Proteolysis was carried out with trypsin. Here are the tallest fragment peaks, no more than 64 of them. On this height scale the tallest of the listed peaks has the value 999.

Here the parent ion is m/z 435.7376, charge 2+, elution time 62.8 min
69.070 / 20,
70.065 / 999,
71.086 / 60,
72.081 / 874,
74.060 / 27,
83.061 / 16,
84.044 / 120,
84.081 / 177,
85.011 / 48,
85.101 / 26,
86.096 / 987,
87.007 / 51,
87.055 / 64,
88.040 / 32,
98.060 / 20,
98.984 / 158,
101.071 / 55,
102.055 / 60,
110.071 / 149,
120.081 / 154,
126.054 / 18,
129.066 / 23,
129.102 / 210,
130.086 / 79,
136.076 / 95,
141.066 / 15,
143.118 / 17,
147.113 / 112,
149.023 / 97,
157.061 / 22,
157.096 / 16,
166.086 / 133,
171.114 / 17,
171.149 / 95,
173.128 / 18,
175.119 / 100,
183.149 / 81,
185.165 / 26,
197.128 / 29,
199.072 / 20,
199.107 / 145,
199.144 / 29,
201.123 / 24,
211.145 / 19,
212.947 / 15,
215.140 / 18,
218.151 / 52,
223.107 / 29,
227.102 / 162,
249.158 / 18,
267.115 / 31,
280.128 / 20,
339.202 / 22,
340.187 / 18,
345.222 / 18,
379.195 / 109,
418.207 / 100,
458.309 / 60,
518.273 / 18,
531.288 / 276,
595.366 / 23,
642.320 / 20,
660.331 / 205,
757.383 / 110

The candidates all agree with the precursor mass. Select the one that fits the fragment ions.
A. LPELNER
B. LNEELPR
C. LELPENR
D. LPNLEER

A
Counting the matched b and y ions gives 8 for A, 3 for B, 4 for C and 5 for D.

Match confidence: probable, 95%
Interpreted peaks:
ion	m/z
y1 +R	175.119
y3 +NE	418.207
y4 +L	531.288
y5 +E	660.331
y6 +P	757.383
y6++	379.195
b2 +LP	211.145
b3 +E	340.187
y5-H2O	642.320
a2	183.149
int. PE-CO	199.107
int. PE	227.102
imm. P	70.065
imm. E-H2O	84.044
imm. L/I	86.096
imm. N	87.055
imm. E	102.055